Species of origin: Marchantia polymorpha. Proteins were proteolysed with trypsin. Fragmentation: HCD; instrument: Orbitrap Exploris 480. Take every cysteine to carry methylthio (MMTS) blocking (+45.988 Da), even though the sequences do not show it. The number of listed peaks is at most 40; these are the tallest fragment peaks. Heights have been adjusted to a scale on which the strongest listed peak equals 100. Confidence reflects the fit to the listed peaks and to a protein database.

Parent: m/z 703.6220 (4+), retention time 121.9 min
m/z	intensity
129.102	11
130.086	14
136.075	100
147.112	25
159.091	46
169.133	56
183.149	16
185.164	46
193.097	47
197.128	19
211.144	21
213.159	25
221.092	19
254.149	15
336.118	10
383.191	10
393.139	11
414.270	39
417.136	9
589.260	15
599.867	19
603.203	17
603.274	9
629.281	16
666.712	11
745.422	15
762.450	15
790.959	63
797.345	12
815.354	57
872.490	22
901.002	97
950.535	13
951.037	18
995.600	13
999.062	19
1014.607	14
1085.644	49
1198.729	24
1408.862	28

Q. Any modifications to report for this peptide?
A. No, nothing to report.

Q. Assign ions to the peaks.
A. y1-H2O 129.10 | y1-NH3 130.09 | imm(Y) 136.08 | y1 147.11 | imm(W) 159.09 | internal PV-CO 169.13 | internal PL-CO 183.15 | a2 185.16 | internal GY-CO 193.10 | internal PV 197.13 | internal PL 211.14 | b2 213.16 | internal GY 221.09 | internal PVG 254.15 | internal YGD 336.12 | internal GEPV 383.19 | internal GYGD 393.14 | y4 414.27 | internal WDD 417.14 | internal PVGYGD 589.26 | y11++ 599.87 | y7 745.42 | y14++ 762.45 | y15++ 790.96 | b7-H2O 797.35 | b7 815.35 | y16++ 872.49 | y17++ 901.00 | y18++ 950.54 | y18++ iso1 951.04 | y19++ 999.06 | y9 1014.61 | y10 1085.64 | y11 1198.73 | y13 1408.86

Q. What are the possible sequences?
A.
1. VLWDDGEPVGYGDPLIAIRPSFPGIK, 99%

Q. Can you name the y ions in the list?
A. y1, y4, y7, y9, y10, y11, y13, y14, y15, y16, y17, y18 and y19.

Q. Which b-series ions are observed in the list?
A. b2 and b7.

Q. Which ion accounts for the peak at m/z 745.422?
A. The ion y7 gives the peak at m/z 745.422; it corresponds to the last 7 residues (PSFPGIK), charge 1+.